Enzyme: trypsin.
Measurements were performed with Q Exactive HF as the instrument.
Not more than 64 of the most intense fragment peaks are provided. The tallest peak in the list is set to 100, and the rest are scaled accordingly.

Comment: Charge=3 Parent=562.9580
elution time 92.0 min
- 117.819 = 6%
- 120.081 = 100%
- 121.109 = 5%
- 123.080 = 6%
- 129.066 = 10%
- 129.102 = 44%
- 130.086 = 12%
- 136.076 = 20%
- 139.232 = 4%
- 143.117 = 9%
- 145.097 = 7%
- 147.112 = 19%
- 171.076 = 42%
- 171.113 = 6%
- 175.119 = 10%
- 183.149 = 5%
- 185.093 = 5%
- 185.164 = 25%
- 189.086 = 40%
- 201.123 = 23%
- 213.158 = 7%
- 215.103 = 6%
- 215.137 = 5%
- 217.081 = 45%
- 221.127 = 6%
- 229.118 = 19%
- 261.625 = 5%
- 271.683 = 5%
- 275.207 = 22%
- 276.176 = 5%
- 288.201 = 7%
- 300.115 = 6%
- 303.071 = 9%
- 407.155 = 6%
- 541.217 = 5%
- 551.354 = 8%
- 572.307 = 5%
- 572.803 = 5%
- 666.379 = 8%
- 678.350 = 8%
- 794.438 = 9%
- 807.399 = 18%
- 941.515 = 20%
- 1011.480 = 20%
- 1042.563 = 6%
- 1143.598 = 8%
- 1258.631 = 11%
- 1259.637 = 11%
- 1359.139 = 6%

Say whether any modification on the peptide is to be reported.
None to report.

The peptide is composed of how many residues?
Residues: 14.

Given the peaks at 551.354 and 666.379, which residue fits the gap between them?
Gap: 115.025 | Match: aspartate (D) | Residue mass: 115.027

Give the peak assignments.
120.081 F immonium | 129.102 y1-H2O | 130.086 y1-NH3 | 136.076 Y immonium | 147.112 y1 | 185.164 IV-CO internal | 189.086 a2 | 201.123 DI-CO internal | 213.158 IV internal | 215.103 VD internal | 217.081 b2 | 229.118 DI internal | 275.207 y2 | 276.176 y4²⁺ | 407.155 QDY internal | 551.354 y4 | 572.307 y9²⁺ | 572.803 y9²⁺+i | 666.379 y5 | 794.438 y6 | 941.515 y7 | 1042.563 y8 | 1143.598 y9 | 1258.631 y10 | 1259.637 y10+i

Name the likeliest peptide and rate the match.
TDIVDTTFQDYIKK (confidence 0.99)

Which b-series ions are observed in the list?
b2.

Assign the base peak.
m/z 120.081 is labelled F immonium, which refers to the immonium ion of phenylalanine.